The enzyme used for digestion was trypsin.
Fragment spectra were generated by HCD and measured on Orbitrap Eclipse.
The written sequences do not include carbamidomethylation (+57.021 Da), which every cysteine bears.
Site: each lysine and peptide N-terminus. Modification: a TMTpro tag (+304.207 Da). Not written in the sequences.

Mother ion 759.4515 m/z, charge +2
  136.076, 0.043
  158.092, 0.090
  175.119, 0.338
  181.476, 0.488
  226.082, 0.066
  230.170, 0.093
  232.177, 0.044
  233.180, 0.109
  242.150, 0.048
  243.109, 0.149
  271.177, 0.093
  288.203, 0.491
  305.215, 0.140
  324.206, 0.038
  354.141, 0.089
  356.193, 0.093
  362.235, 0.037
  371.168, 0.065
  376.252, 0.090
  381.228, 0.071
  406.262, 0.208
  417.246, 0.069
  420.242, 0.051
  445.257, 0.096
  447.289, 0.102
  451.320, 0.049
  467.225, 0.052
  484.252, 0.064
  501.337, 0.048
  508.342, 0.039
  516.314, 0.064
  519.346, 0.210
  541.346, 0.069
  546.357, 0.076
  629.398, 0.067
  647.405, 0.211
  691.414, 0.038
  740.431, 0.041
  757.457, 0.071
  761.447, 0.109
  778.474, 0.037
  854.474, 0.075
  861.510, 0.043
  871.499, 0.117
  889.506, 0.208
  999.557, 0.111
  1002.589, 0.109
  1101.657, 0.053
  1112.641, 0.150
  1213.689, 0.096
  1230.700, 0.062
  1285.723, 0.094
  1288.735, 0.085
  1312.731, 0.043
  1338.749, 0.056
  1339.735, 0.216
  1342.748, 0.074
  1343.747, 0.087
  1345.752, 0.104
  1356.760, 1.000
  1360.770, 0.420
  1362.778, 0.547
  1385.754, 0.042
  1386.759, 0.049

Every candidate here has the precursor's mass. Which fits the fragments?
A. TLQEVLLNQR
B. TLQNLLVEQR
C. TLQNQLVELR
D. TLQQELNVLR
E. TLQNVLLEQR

Option C.

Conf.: 99%
Fragment assignments: 175.119 = y1, 288.203 = y2, 417.246 = y3, 516.314 = y4, 629.398 = y5, 757.457 = y6, 871.499 = y7, 999.557 = y8, 1112.641 = y9, 406.262 = b1, 519.346 = b2, 647.405 = b3, 761.447 = b4, 889.506 = b5, 1002.589 = b6, 1101.657 = b7, 1230.700 = b8, 158.092 = y1-17, 271.177 = y2-17, 740.431 = y6-17, 854.474 = y7-17, 501.337 = b2-18, 861.510 = a5, 356.193 = internal-LQN, 371.168 = internal-QNQ, 484.252 = internal-LQNQ, 305.215 = cleaved tag